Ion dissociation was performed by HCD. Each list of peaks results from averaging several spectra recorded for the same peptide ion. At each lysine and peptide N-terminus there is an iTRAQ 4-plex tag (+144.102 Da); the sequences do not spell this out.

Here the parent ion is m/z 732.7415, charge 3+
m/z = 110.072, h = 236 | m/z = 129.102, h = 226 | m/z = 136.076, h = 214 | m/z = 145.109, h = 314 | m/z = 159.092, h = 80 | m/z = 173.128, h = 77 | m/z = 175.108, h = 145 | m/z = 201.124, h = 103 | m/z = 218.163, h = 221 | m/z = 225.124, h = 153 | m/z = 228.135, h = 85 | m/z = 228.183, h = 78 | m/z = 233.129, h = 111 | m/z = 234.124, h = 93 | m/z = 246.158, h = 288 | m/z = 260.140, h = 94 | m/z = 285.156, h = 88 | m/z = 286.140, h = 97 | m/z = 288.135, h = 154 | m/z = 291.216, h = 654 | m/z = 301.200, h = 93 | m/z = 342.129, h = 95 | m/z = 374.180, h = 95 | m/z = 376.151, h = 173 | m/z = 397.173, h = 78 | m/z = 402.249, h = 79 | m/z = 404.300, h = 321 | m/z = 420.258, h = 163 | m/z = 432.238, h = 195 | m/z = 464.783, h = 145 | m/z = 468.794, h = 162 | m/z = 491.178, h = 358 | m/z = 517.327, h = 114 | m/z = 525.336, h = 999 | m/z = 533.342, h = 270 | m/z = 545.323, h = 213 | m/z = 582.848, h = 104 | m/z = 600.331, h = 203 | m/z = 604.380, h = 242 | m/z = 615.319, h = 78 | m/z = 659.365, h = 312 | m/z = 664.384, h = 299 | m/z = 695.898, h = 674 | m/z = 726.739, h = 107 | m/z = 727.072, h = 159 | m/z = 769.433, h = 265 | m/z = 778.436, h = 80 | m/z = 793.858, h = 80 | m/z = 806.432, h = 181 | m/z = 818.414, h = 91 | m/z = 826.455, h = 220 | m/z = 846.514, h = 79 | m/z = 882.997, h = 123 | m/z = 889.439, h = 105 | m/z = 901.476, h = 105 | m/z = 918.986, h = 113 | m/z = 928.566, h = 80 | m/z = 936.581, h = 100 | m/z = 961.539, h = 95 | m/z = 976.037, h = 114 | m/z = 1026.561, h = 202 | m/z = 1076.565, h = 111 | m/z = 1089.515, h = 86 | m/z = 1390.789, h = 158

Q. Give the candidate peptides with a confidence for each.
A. TWLNFPEDIKMELK (prob. 99%)

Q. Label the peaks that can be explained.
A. y1 +K (291.22), y2 +L (404.30), y3 +E (533.34), y4 +M (664.38), y5 +K (936.58), y5(2+) (468.79), y6(2+) +I (525.34), y7(2+) +D (582.85), y9 +PE (1390.79), y9(2+) (695.90), y10(2+) +F (769.43), y11(2+) +N (826.46), y12(2+) +L (883.00), y13(2+) +W (976.04), b1 +T (246.16), b2 +W (432.24), b3 +L (545.32), b4 +N (659.37), b5 +F (806.43), a1 (218.16), a3 (517.33), a5 (778.44), prec-H2O(3+) (726.74), prec-NH3(3+) (727.07), LN internal (228.14), PED internal (342.13), MEL internal (374.18), Imm-W (159.09), cleaved tag (145.11)